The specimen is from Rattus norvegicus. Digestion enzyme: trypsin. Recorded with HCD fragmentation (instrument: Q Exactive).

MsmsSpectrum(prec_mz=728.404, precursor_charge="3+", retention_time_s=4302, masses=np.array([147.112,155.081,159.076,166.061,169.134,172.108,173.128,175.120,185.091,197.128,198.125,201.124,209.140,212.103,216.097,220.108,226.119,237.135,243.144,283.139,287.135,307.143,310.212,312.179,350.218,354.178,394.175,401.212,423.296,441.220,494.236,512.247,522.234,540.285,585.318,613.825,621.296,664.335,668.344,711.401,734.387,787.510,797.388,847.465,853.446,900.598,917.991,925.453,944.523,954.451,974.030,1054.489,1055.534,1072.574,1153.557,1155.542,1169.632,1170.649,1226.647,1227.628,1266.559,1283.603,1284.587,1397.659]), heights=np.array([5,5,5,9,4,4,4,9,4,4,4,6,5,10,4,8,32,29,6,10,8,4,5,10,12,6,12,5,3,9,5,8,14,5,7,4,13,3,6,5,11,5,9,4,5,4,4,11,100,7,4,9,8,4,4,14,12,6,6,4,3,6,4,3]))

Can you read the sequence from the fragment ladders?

Precursor m/z = 728.404, charge = 3+, neutral mass = 2182.190 Da.

Start at 19.018 (water plus a proton) and follow the y series from the C-terminus:
y1 175.120: +156.102 = R
y2 312.179: +137.059 = H
y3 441.220: +129.041 = E
y4 540.285: +99.065 = V
y5 668.344: +128.059 = Q
y6 797.388: +129.044 = E
y7 925.453: +128.065 = Q
y8 1054.489: +129.036 = E
y9 1155.542: +101.053 = T
y10 1283.603: +128.061 = Q
Step from the last y ion to MH+: 899.59 = a gap, not read here

The b ions, taken from the N-terminus, build up from a proton (1.007):
b2 237.135: +236.128 = possibly H + V
b3 350.218: +113.083 = L/I
b? 787.510: +437.292 = a gap, not read here
b? 900.598: +113.088 = L/I

Putting the steps together: <236.128>L<437.292>LQTEQEQVEHR. This is not a full sequence. L stands for leucine or isoleucine, which have the same mass.

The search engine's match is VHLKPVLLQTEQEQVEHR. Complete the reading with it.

- VH: calculated 236.127, observed 236.128
- KPVL: calculated 437.300, observed 437.292
Calculated mass 2182.186 Da; observed 2182.190 Da.

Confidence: 99%
Interpreted peaks: y1 = 175.120; y2 = 312.179; y3 = 441.220; y4 = 540.285; y5 = 668.344; y6 = 797.388; y7 = 925.453; y8 = 1054.489; y9 = 1155.542; y10 = 1283.603; y14++ = 853.446; y16++ = 974.030; b2 = 237.135; b3 = 350.218; b7 = 787.510; b8 = 900.598; y10-NH3 = 1266.559; a2 = 209.140; internal-PVL = 310.212; internal-PVLL = 423.296; internal-QVEH = 494.236
Likely interfering peptide: ASAGPQPLLVQSC[Carbamidomethyl]K (2+, m/z 728.38): y1 = 147.112; b2 = 159.076; b4 = 287.135; y2 = 307.143; y3 = 394.175; b6 = 512.247; y4 = 522.234; y6 = 734.387; y7 = 847.465; y8 = 944.523; y9 = 1072.574; y10 = 1169.632; y11 = 1226.647